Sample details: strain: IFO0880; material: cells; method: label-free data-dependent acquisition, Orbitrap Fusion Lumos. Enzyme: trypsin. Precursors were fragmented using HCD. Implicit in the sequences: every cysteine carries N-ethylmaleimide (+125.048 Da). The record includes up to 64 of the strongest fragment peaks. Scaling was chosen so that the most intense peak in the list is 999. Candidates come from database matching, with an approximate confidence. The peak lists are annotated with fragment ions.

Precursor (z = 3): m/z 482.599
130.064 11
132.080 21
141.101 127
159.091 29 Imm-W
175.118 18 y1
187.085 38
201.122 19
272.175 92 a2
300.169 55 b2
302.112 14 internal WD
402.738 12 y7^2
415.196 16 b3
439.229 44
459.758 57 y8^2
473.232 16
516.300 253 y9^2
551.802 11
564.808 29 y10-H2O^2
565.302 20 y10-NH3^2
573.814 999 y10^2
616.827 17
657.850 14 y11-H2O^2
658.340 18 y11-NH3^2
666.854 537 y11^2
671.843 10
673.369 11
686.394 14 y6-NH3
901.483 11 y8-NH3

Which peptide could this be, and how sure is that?
LWDLNTGLTTRR
How sure: 99%

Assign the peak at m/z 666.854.
The identity of the m/z 666.854 peak is y11^2: the last 11 residues (WDLNTGLTTRR), charge 2+.

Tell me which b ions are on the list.
b2 and b3.

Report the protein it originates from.
RHTO0S09e03620g1_1 (RHTO0S_09e03620g, A0A061BBT9, Rhodotorula toruloides), residues 89 to 100; it is shared, with other genes numbering 3.